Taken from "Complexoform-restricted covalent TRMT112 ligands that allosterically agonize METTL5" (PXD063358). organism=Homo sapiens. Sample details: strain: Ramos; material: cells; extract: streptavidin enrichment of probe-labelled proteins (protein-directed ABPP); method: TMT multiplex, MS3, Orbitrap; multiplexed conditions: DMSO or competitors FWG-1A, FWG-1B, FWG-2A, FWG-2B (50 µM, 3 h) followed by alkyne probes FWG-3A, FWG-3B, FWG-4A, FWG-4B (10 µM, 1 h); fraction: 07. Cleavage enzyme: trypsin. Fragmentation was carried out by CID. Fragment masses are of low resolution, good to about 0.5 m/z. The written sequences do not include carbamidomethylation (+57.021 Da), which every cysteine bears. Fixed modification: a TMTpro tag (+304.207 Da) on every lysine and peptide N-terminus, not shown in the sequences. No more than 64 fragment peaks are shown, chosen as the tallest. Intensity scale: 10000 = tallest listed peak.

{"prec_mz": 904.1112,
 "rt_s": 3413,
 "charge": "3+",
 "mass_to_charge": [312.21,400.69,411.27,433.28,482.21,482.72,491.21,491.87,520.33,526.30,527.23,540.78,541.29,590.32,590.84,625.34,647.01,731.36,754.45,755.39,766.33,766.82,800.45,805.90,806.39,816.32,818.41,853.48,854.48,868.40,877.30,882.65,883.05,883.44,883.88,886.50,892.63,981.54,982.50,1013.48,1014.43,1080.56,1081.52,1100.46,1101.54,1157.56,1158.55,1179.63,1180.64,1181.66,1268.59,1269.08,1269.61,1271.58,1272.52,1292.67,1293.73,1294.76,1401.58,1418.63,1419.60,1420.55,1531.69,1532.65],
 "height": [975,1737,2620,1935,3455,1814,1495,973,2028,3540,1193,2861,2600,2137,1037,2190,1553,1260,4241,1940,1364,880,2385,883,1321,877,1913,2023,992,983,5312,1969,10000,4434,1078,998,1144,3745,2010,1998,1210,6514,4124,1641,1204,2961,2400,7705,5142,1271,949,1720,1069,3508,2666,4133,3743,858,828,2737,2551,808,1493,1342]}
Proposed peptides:
1. QSPNSYVVIM[+15.9949]NGSCVEVDVHR: 0.99
Mods: oxidation on M10
Molecular formula: C108[13C]7H185N31[15N]2O38S2
Monoisotopic mass: 2709.3175 Da
Bond coverage: 18 of 20
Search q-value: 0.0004
Protein match: Acetyl-CoA carboxylase 1 (ACACA, Q13085)
Organism: Homo sapiens
Precursor neutral mass: 2709.312 Da
Ions assigned: 312.21 y2 | 411.27 y3 | 433.28 b1 | 520.33 b2 | 526.30 y4 | 527.23 y4 iso1 | 625.34 y5 | 731.36 b4 or y19³⁺ | 754.45 y6 | 755.39 y6 iso1 | 766.33 y13²⁺ | 800.45 b5-H2O | 806.39 b12²⁺ | 816.32 y14²⁺ | 818.41 b5 | 853.48 y7 | 854.48 y7 iso1 | 981.54 b6 | 982.50 b6 iso1 | 1013.48 y8 | 1014.43 y8 iso1 | 1080.56 b7 | 1081.52 b7 iso1 | 1100.46 y9 | 1101.54 y9 iso1 | 1157.56 y10 | 1158.55 y10 iso1 | 1179.63 b8 | 1180.64 b8 iso1 | 1269.08 b20²⁺ | 1271.58 y11 | 1272.52 y11 iso1 | 1292.67 b9 | 1293.73 b9 iso1 | 1401.58 y12-NH3 | 1418.63 y12 | 1419.60 y12 iso1 | 1531.69 y13 | 1532.65 y13 iso1